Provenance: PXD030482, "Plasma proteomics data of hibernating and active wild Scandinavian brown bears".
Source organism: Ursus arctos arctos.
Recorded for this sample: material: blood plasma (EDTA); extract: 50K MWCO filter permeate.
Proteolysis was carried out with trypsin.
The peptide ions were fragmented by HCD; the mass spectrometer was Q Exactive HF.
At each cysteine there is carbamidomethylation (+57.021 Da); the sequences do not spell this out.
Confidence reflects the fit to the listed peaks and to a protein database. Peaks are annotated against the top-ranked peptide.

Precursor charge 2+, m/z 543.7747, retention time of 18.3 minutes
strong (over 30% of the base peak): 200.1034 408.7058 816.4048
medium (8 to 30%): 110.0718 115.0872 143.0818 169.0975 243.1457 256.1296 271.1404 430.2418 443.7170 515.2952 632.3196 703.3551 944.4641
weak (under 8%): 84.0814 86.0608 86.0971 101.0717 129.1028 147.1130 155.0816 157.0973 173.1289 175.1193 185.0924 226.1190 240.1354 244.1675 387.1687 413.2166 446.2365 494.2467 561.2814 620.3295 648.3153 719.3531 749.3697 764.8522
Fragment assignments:
  175.12 y1
  430.24 y4
  648.32 y6
  719.35 y7
  816.40 y8
  408.71 y8^2
  944.46 y10
  143.08 b2
  200.10 b3
  271.14 b4
  413.22 y4-NH3
  115.09 a2
  243.15 a4
  169.10 int(AP)
  226.12 int(GAP)
  240.14 int(APA)
  256.13 int(PAS)
  387.17 int(PAAM[Oxidation])
First choice: AAGAPAAM[Oxidation]PASR 0.80; AAGAP[Oxidation]AAMPASR 0.20
Neutral mass: 1085.535 Da